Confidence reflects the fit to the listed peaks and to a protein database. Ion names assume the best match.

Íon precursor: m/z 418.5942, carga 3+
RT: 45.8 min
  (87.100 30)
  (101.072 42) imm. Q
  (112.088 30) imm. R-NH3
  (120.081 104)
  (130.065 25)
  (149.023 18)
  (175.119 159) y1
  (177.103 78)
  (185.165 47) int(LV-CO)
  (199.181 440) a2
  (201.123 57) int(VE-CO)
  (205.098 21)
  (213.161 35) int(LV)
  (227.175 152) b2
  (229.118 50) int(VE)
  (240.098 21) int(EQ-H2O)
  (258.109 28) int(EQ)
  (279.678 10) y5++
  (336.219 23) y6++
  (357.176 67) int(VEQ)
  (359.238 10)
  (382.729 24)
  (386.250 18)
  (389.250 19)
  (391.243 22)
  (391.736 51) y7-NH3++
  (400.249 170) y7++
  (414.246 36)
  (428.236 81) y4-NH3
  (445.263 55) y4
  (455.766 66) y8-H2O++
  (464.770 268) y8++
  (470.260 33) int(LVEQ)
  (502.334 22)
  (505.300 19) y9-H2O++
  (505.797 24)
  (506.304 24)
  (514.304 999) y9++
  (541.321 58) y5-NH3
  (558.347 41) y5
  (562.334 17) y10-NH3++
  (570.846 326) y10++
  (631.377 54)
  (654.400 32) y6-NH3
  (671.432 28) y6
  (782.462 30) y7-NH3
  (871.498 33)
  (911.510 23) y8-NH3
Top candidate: LLVEQLIGGRR
Posterior probability: 99%
PTMs: none
Chemical formula: C55H100N18O15
Explained intensity: 86%
Cleavages seen: 8 of 10
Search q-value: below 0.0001
Source protein: Carboxylase (FRAAL0299, Q0RTX1)
Species: Frankia alni
Residues whose order the peaks leave open: G8-R10

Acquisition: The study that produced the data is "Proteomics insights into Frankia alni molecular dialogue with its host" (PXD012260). The sample originates from Frankia alni ACN14a. The sample: strain: ACN14a. Proteins were subjected to digestion with trypsin. Spectra from Q Exactive.